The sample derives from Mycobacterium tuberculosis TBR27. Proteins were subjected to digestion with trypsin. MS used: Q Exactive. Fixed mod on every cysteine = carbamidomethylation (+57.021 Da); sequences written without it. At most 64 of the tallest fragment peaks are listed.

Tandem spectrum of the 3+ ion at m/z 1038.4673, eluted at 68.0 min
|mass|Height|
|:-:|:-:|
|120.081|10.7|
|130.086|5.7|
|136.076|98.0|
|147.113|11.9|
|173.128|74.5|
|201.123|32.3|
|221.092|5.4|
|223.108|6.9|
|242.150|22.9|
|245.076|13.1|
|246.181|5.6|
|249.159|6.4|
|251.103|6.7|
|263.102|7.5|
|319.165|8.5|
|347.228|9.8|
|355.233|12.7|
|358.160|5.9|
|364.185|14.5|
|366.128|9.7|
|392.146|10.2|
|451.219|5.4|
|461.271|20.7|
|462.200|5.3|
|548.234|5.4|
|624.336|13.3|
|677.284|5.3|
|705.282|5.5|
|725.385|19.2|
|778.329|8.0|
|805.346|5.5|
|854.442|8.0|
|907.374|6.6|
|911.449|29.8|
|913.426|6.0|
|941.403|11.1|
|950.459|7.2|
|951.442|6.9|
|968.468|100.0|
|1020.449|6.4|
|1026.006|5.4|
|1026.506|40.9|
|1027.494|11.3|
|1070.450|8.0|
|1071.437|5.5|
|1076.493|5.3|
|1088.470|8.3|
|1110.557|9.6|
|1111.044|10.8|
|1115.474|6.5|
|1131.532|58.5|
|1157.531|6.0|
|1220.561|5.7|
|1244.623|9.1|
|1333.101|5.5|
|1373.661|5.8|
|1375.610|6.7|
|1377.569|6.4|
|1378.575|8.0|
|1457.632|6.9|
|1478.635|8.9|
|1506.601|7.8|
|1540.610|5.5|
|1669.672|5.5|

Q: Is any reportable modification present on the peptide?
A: No, none.

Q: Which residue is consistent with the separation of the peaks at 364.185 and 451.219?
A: The peaks are 87.034 apart, matching serine (S) with residue mass 87.032.

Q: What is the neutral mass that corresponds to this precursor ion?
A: Mass (neutral) 3112.380 Da, computed as (m/z − 1.00728) × 3.

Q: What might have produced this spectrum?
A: SLYSDSFYTREEFDELYGGETYNTVK
Conf.: 0.99

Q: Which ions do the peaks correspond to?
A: 968.468 = y9+, 136.076 = immonium Y, 173.128 = a2+, 1131.532 = y10+, 201.123 = b2+, 911.449 = y8+, 461.271 = y4+, 725.385 = y6+, 364.185 = b3+, 624.336 = y5+, 245.076 = internal-DE, 147.113 = y1+, 120.081 = immonium F, 392.146 = internal-EFD, 347.228 = y3+, 366.128 = internal-YSD, 1244.623 = y11+, 1478.635 = b12+, 263.102 = internal-FD, 950.459 = y9-H2O+, 223.108 = internal-YS-CO, 951.442 = y9-NH3+, 1375.610 = y23++, 251.103 = internal-YS, 1157.531 = y19++, 358.160 = internal-DEL, 1373.661 = y12+, 130.086 = y1-NH3+, 1220.561 = b10+, 246.181 = y2+, 451.219 = b4+, 548.234 = b5-H2O+, 221.092 = internal-YG